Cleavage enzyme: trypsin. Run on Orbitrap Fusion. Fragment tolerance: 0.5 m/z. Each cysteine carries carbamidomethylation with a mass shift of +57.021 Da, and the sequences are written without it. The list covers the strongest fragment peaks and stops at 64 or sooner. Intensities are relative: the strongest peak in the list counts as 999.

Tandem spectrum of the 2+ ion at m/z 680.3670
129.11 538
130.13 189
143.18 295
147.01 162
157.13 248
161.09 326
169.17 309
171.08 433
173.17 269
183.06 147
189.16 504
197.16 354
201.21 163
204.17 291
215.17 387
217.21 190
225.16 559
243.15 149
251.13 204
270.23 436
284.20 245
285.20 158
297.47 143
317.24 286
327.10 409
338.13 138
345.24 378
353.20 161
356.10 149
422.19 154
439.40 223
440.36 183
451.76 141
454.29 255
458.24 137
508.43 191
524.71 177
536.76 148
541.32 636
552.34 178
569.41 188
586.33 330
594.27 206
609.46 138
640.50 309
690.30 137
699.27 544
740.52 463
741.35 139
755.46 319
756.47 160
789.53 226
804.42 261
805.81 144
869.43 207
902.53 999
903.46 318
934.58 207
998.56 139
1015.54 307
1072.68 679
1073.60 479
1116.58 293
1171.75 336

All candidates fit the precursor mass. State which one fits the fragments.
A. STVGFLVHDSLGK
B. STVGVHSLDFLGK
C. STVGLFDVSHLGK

Answer C: STVGLFDVSHLGK. Matching b and y ions: 12 for A, 11 for B and 18 for C.

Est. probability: 0.99
Annotation:
m/z 204.17: y2 +GK
m/z 317.24: y3 +L
m/z 454.29: y4 +H
m/z 541.32: y5 +S
m/z 640.50: y6 +V
m/z 755.46: y7 +D
m/z 902.53: y8 +F
m/z 451.76: y8++
m/z 1015.54: y9 +L
m/z 508.43: y9++
m/z 1072.68: y10 +G
m/z 536.76: y10++
m/z 1171.75: y11 +V
m/z 586.33: y11++
m/z 189.16: b2 +ST
m/z 345.24: b4 +VG
m/z 458.24: b5 +L
m/z 129.11: y1-H2O
m/z 998.56: y9-NH3
m/z 171.08: b2-H2O
m/z 270.23: b3-H2O
m/z 161.09: a2
m/z 756.47: y7 M+1
m/z 903.46: y8 M+1
m/z 1073.60: y10 M+1